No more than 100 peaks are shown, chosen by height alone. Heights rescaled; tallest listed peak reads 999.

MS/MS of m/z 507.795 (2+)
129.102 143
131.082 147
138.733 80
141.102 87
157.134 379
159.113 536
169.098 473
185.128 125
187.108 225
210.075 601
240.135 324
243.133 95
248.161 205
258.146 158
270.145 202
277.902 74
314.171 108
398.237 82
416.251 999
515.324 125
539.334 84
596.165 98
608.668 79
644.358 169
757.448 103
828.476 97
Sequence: VSAIQ[Deamidated]VPATK 0.99
Modifications: deamidation on Q5
Theoretical neutral mass: 1013.5757 Da
Matched intensity: 78%
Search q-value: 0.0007
Source protein: DNA-binding protein (PHG287, Q7WX55)
Location: 101-110
Measured neutral mass: 1013.575 Da
Stretches of unproven order: V1-S2, P7-A8, T9-K10
Assigned peaks:
- 129.102: y1-H2O+
- 157.134: internal AI-CO
- 159.113: a2+
- 169.098: b2-H2O+
- 185.128: internal AI
- 187.108: b2+
- 240.135: b3-H2O+
- 243.133: internal IQ[Deamidated]
- 248.161: y2+
- 258.146: b3+
- 270.145: internal PAT
- 314.171: y6-NH3++
- 398.237: y4-H2O+
- 416.251: y4+
- 515.324: y5+
- 644.358: y6+
- 757.448: y7+
- 828.476: y8+

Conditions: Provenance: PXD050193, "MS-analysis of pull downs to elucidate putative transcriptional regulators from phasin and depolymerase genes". Organism(s): Cupriavidus necator H16. Proteins were proteolysed with trypsin. The instrument used was Q Exactive HF. Fragments with a clear isotope pattern were recalculated as singly charged ions.